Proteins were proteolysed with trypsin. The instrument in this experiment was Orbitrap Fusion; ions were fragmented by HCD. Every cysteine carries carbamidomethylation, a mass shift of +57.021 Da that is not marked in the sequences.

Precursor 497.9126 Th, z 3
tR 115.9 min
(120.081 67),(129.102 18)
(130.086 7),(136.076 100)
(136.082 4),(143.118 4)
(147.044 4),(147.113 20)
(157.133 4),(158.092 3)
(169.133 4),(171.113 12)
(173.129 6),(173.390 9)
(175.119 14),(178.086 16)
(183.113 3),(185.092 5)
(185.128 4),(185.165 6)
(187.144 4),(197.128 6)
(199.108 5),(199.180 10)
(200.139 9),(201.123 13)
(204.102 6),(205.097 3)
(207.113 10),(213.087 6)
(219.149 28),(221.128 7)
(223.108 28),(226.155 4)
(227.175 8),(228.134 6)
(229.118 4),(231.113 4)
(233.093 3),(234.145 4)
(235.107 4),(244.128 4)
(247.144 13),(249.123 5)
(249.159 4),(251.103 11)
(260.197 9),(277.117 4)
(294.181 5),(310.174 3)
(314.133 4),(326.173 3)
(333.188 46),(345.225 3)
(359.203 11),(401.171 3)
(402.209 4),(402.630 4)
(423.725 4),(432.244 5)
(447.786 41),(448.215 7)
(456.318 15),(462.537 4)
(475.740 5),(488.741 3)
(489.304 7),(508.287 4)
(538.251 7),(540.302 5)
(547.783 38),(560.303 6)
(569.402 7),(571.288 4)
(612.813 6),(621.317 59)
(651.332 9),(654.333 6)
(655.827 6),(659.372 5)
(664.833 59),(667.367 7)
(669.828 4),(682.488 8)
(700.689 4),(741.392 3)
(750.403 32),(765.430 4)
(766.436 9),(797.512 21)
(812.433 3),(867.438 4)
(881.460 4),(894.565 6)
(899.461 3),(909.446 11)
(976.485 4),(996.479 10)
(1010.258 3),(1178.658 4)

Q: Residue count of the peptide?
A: It has 12 residues.

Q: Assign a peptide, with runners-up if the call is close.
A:
* YSFTFELRDTGR (99%)

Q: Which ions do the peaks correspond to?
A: {"120.081": "imm. F", "136.076": "imm. Y", "158.092": "y1-NH3", "175.119": "y1", "207.113": "internal SF-CO", "221.128": "internal FT-CO", "223.108": "a2", "231.113": "internal FT-H2O", "233.093": "b2-H2O", "235.107": "internal SF", "249.123": "internal FT", "251.103": "b2", "277.117": "internal FE", "333.188": "y3", "359.203": "y6++", "423.725": "y7++", "448.215": "y4", "488.741": "y8-NH3++", "547.783": "y9++", "621.317": "y10++", "655.827": "y11-H2O++", "664.833": "y11++", "976.485": "y8-NH3"}

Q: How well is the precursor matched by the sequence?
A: Taking 497.9124 as the calculated m/z, the error equals +0.4 ppm.